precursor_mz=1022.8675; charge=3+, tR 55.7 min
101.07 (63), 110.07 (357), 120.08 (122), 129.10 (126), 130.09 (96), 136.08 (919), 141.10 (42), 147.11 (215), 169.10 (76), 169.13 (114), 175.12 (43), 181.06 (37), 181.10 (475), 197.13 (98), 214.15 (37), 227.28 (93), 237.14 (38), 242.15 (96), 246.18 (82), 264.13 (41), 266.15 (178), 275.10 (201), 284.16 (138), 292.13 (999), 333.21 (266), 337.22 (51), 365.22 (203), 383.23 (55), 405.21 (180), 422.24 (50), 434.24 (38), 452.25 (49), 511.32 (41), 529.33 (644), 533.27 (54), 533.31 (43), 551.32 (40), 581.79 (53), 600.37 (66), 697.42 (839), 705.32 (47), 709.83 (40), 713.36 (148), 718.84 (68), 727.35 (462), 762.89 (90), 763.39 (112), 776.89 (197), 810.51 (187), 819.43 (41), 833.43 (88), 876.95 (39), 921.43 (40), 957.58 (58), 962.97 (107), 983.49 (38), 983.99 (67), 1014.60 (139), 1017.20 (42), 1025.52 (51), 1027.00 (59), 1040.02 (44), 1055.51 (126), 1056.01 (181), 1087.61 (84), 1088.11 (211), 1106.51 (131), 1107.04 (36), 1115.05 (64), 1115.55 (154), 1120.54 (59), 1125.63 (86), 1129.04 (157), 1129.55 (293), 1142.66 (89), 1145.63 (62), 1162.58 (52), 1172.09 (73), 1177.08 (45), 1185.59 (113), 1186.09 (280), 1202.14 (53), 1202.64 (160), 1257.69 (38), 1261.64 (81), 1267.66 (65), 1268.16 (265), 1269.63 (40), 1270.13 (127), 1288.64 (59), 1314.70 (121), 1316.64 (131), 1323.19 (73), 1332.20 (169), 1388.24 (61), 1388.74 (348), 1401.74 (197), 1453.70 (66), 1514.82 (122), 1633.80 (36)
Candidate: YQLQMNDGRPLHVISGDQGFLPAPVSVK (near certain, 99%)
Elemental formula: C137H216N38O40S | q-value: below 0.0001
Annotated peaks: 292.13 -> b2+ | 136.08 -> Y immonium | 697.42 -> y7+ | 529.33 -> y5+ | 727.35 -> b12++ | 110.07 -> H immonium | 1129.55 -> b20++ iso1 | 1186.09 -> b21++ iso1 | 333.21 -> y3+ | 147.11 -> y1+ | 1088.11 -> y21++ iso1 | 365.22 -> internal-PAPV | 275.10 -> b2-NH3+ | 776.89 -> b13++ | 1401.74 -> y14+ | 810.51 -> y8+ | 1056.01 -> b19++ iso1 | 405.21 -> b3+ | 266.15 -> internal-PAP | 1129.04 -> b20++ | 1014.60 -> y10+ | 284.16 -> internal-PVS | 1316.64 -> b11+ | 1106.51 -> b9+ | 1055.51 -> b19++ | 129.10 -> y1-H2O+ | 120.08 -> F immonium | 1514.82 -> y15+ | 1314.70 -> y13+ | 169.13 -> internal-PV-CO | 1185.59 -> b21++ | 962.97 -> b17++ | 197.13 -> internal-PV | 130.09 -> y1-NH3+ | 242.15 -> internal-QL | 1142.66 -> y11+ | 833.43 -> b14++ | 1125.63 -> y11-NH3+ | 1087.61 -> y21++ | 246.18 -> y2+ | 169.10 -> internal-PA | 1323.19 -> y25-NH3++ | 718.84 -> b12-NH3++ | 600.37 -> y6+ | 1453.70 -> b12+ | 1267.66 -> y24++ | 101.07 -> Q immonium | 1388.24 -> y26++ | 1120.54 -> b20-NH3++ | 1288.64 -> a11+ | 1027.00 -> b18++ | 957.58 -> y9+ | 383.23 -> internal-PVSV | 1202.14 -> y23++ | 452.25 -> internal-PAPVS | 1177.08 -> b21-NH3++ | 141.10 -> internal-PA-CO | 1017.20 -> precursor-NH3+++ | 511.32 -> y5-H2O+ | 264.13 -> a2+ | 551.32 -> internal-PAPVSV | 1269.63 -> b23++ | 876.95 -> b15++ | 1257.69 -> y12+ | 237.14 -> internal-HV | 214.15 -> internal-QL-CO

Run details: Digested with trypsin. MS2 fragmentation method: HCD.